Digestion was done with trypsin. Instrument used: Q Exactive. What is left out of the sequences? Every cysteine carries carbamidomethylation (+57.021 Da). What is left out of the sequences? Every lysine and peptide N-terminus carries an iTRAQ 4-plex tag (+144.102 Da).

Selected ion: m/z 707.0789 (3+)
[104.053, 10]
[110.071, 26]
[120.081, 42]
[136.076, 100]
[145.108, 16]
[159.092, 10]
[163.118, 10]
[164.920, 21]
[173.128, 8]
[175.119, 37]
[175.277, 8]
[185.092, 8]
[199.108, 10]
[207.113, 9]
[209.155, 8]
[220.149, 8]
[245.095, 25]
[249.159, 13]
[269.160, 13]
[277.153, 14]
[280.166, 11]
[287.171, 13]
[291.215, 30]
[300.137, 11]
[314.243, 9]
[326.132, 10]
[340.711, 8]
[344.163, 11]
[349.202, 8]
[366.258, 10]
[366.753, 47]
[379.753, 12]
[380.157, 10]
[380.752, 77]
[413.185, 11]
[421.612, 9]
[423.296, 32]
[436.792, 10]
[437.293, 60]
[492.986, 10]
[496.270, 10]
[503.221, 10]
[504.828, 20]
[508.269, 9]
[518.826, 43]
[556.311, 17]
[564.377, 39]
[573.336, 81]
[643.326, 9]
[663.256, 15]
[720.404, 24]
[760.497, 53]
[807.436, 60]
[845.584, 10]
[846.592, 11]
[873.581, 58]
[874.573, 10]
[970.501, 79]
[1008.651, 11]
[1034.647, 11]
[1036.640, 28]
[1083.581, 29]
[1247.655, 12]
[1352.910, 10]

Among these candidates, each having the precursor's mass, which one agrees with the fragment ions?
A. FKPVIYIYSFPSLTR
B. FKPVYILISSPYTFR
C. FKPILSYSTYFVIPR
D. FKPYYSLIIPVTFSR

FKPVIYIYSFPSLTR, listed as A. Matched b and y fragment ions: 14 for A, 8 for B, 2 for C and 2 for D.

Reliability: 99%
Ion assignments: [(120.081, "Imm-F"), (136.076, "Imm-Y"), (145.108, "tag ion"), (175.119, "y1"), (185.092, "internal-PS"), (249.159, "internal-IY-CO"), (277.153, "internal-IY"), (287.171, "y5²⁺"), (380.752, "b4²⁺"), (437.293, "b5²⁺"), (518.826, "b6²⁺"), (556.311, "y5-NH3"), (564.377, "b2"), (573.336, "y5"), (720.404, "y6"), (760.497, "b4"), (807.436, "y7"), (845.584, "a5"), (873.581, "b5"), (970.501, "y8"), (1008.651, "a6"), (1036.640, "b6"), (1083.581, "y9")]